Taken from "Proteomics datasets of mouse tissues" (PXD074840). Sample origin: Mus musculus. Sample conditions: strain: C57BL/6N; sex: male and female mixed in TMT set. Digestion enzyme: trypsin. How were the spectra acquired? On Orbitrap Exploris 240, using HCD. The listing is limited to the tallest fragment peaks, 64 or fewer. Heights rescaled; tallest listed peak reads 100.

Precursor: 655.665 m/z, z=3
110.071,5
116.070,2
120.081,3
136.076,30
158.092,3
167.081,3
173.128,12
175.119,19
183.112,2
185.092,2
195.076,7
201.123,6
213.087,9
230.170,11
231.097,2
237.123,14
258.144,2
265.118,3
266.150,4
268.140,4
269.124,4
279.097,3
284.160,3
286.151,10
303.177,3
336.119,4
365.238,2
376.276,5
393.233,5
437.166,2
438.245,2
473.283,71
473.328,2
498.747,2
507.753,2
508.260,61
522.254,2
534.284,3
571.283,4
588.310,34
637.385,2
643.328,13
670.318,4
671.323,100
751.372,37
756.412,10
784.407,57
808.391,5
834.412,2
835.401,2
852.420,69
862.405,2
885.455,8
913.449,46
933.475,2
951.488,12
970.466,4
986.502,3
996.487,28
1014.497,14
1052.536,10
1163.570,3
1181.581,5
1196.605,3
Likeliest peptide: (+229.16)-YDYIETVTYDGIQR (near certain, 99%)
Elemental formula: C86[13C]4H134N19[15N]O29; Matched intensity: 91%; Cleavages seen: 12 of 13; Protein: Low-density lipoprotein receptor-related protein 2 (Lrp2, A2ARV4); Taxon: Mus musculus; Precursor neutral mass: 1963.973 Da; Order not fixed by the main ion series: G11-I12
Assignments:
136.076	Y immonium
158.092	y_1-NH3+
173.128	internal TV-CO
175.119	y_1+
183.112	internal TV-H2O
201.123	internal TV
213.087	internal ET-H2O
230.170	whole tag
231.097	internal ET
237.123	internal TY-CO
265.118	internal TY
279.097	internal DY
286.151	y_2-NH3+
303.177	y_2+
336.119	internal YDG
365.238	a_1+
393.233	b_1+
437.166	internal TYDG
473.283	y_4+
508.260	b_2+
571.283	y_5-NH3+
588.310	y_5+
643.328	a_3+
671.323	b_3+
751.372	y_6+
756.412	a_4+
784.407	b_4+
834.412	y_7-H2O+
835.401	y_7-NH3+
852.420	y_7+
885.455	a_5+
913.449	b_5+
933.475	y_8-H2O+
951.488	y_8+
986.502	a_6+
996.487	b_6-H2O+
1014.497	b_6+
1052.536	y_9+
1163.570	y_10-H2O+
1181.581	y_10+
1196.605	b_8-H2O+